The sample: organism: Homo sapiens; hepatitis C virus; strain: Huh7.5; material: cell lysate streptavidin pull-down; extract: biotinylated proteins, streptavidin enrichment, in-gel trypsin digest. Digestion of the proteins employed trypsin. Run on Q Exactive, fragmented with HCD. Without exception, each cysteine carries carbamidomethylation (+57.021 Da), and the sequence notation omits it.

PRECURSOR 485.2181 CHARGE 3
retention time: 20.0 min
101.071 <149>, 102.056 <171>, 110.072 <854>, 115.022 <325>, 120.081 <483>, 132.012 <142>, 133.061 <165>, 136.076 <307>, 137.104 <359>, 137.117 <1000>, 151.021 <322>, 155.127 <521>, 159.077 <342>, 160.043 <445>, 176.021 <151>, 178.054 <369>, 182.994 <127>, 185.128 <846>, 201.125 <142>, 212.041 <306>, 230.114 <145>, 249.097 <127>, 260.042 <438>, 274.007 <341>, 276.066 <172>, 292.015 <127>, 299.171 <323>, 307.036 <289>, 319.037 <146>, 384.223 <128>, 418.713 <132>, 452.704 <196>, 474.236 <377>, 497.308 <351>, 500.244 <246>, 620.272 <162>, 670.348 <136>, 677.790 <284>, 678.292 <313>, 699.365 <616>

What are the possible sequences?
VDCDQHSDIAQR(+10)
Estimated probability: 99%

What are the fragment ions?
185.128 [y1], 384.223 [y3], 497.308 [y4], 699.365 [y6], 418.713 [y7^2], 620.272 [y10^2], 677.790 [y11^2], 474.236 [y8-NH3^2], 101.071 [imm. Q], 110.072 [imm. H], 678.292 [y11^2 M+1]

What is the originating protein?
Endoplasmic reticulum resident protein 44 (ERP44, Q9BS26, Homo sapiens), residues 90 to 101.

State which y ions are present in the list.
y1, y3, y4, y6, y7, y10 and y11.

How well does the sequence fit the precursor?
Computed m/z 485.2170, giving +2.3 ppm error.

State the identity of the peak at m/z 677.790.
The peak at m/z 677.790 belongs to y11^2, i.e. the last 11 residues (DCDQHSDIAQR), charge 2+.